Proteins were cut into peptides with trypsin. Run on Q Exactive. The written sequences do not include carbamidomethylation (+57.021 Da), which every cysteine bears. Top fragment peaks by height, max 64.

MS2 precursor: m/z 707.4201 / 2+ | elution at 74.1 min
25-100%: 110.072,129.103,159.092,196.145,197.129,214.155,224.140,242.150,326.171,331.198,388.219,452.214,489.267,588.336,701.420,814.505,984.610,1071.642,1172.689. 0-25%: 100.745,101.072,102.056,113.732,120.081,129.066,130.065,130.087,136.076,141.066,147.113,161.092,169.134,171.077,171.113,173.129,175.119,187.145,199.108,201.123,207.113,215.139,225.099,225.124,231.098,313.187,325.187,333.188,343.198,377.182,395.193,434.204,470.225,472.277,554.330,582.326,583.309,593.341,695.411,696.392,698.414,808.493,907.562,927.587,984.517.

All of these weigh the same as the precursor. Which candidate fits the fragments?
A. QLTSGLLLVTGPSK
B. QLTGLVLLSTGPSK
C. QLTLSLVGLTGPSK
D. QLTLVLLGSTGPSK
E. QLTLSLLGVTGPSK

Option A, QLTSGLLLVTGPSK. b and y ions matched: 13 for A, 8 for B, 8 for C, 8 for D and 9 for E.

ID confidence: very high, 99%
Peak annotations: y1 147.113 | y3 331.198 | y4 388.219 | y5 489.267 | y6 588.336 | y7 701.420 | y8 814.505 | y9 927.587 | y10 984.610 | y11 1071.642 | y12 1172.689 | b2 242.150 | b3 343.198 | y1-H2O 129.103 | y1-NH3 130.087 | y3-H2O 313.187 | b2-H2O 224.140 | b2-NH3 225.124 | b3-H2O 325.187 | b3-NH3 326.171 | b5-NH3 470.225 | b6-H2O 582.326 | b6-NH3 583.309 | b7-H2O 695.411 | b7-NH3 696.392 | b8-H2O 808.493 | b9-H2O 907.562 | a1 101.072 | a2 214.155 | p-H2O^2+ 698.414 | GL internal 171.113 | VT-CO internal 173.129 | LT-CO internal 187.145 | LT-H2O internal 197.129 | VT internal 201.123 | LT internal 215.139